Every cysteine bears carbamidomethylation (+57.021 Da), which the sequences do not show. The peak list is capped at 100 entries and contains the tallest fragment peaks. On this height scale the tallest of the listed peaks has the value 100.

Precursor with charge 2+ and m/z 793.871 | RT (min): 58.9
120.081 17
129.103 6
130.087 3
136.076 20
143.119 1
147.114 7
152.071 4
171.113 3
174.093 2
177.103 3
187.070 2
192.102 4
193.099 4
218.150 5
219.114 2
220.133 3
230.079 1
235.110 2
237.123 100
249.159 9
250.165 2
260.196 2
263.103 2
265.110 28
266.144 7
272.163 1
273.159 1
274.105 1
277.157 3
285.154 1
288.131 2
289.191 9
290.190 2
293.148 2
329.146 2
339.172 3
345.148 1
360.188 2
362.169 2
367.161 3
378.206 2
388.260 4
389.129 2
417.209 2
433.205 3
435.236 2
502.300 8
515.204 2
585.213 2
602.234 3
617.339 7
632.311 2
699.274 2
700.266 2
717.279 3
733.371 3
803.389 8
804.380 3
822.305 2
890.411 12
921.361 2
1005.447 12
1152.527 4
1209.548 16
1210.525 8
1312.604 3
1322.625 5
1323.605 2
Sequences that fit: {"TYLGFDSGEDNVAAK": "very high, 99%"}
Modified residues: none | Molecular formula: C69H103N17O26 | Intensity explained: 68% | Bonds covered: 11 of 14 | Observed mass: 1585.727 Da
Fragment annotation: 120.081 imm F; 129.103 y1-H2O; 130.087 y1-NH3; 136.076 imm Y; 143.119 LG-CO internal; 147.114 y1; 171.113 LG internal; 187.070 GE internal; 218.150 y2; 230.079 DN internal; 235.110 FD-CO internal; 237.123 a2; 249.159 YL-CO internal; 263.103 FD internal; 272.163 y3-NH3; 274.105 SGE internal; 277.157 YL internal; 285.154 NVA internal; 289.191 y3; 329.146 DNV internal; 360.188 b3-H2O; 378.206 b3; 388.260 y4; 389.129 DSGE internal; 417.209 b4-H2O; 502.300 y5; 803.389 y8; 890.411 y9; 1005.447 y10; 1152.527 y11; 1209.548 y12; 1322.625 y13

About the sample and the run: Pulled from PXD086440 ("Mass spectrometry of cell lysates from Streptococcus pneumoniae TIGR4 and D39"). Species in the dataset: Streptococcus pneumoniae TIGR4 and Streptococcus pneumoniae D39. Protease used: trypsin. Data acquired on Q Exactive HF.